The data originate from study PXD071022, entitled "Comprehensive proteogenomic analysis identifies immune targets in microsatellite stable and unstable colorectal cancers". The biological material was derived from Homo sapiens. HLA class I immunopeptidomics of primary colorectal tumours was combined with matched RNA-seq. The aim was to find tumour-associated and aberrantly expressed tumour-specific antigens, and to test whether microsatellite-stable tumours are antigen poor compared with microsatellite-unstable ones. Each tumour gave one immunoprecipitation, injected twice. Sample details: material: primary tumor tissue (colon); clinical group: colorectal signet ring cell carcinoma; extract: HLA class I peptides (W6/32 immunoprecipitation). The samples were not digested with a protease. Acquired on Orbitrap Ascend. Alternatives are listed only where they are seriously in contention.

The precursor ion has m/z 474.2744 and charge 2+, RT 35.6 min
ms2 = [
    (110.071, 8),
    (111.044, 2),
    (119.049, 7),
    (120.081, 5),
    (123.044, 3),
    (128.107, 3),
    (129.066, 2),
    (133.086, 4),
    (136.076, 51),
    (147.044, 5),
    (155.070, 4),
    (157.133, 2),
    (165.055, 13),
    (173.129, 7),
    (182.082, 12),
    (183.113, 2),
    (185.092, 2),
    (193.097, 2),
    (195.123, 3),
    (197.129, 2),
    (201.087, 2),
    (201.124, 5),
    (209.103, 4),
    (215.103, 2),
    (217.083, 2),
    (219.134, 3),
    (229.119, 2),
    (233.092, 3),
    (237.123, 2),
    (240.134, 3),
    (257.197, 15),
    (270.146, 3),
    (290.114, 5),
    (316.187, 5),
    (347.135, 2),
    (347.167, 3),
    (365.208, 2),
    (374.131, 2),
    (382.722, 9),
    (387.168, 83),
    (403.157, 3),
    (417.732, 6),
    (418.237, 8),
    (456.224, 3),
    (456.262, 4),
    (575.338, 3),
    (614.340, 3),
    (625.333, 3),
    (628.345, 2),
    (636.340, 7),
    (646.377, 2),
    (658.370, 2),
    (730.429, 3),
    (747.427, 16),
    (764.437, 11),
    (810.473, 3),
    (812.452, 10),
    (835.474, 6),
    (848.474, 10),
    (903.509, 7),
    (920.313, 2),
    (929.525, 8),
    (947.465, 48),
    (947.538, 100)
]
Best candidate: VTTAVTEKV
Probability correct: 0.85
Alternative assignments: VTTTTKPVT, probability 0.05
More than one sequence is compatible with the scan.
Share of listed intensity explained: 28%
Bond coverage: 4 of 8
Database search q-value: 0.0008
Protein's organism: Homo sapiens
Measured neutral mass: 946.534 Da
Fragment matches, taking the likeliest candidate:
* 173.13 = a2
* 183.11 = b2-H2O
* 201.12 = b2
* 365.21 = y7-H2O 2+
* 575.34 = y5
* 646.38 = y6
* 747.43 = y7
* 812.45 = b8-H2O
* 848.47 = y8
* 947.54 = prec